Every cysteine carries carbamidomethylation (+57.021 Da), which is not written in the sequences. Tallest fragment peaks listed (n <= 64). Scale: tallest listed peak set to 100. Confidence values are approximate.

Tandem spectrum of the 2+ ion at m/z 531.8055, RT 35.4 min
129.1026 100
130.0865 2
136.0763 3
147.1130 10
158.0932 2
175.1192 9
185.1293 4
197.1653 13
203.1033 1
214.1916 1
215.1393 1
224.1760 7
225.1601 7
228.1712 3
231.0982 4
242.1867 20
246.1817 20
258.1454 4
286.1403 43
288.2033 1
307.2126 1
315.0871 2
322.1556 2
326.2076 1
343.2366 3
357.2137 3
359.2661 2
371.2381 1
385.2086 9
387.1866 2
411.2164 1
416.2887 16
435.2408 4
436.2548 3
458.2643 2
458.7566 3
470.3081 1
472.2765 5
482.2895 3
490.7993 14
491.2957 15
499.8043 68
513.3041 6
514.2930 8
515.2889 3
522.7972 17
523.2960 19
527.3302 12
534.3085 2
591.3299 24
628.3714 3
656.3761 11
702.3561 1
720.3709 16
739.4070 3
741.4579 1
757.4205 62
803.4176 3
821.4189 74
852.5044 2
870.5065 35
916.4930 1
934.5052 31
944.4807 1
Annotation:
  175.1192 y1 +R
  322.1556 y2 +M(+15.99)
  435.2408 y3 +L
  534.3085 y4 +V
  591.3299 y5 +G
  720.3709 y6 +E
  821.4189 y7 +T
  411.2164 y7++
  934.5052 y8 +L
  242.1867 b2 +KL
  343.2366 b3 +T
  472.2765 b4 +E
  628.3714 b6 +GV
  741.4579 b7 +L
  158.0932 y1-NH3
  371.2381 y3-CH4SO
  470.3081 y4-CH4SO
  527.3302 y5-CH4SO
  656.3761 y6-CH4SO
  702.3561 y6-H2O
  757.4205 y7-CH4SO
  803.4176 y7-H2O
  870.5065 y8-CH4SO
  916.4930 y8-H2O
  458.7566 y8-H2O++
  224.1760 b2-H2O
  225.1601 b2-NH3
  326.2076 b3-NH3
  214.1916 a2
  499.8043 parent-CH4SO++
  522.7972 parent-H2O++
  523.2960 parent-NH3++
  286.1403 int. EGV
  387.1866 int. TEGV
Assignment: KLTEGVLM(+15.99)R, probability 99%
Chemical formula: C45H83N13O14S; Monoisotopic mass: 1061.5903 Da; Precursor mass error: +5.8 ppm; Bonds covered: 8 of 8; Source protein: E3 ubiquitin-protein ligase RNF31 (RNF31, Q96EP0); Residues: 784-792; Observed mass: 1061.596 Da; Order not shown by the fragments: none

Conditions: Sample: Homo sapiens. The proteins had been digested by trypsin. Fragmentation method: HCD.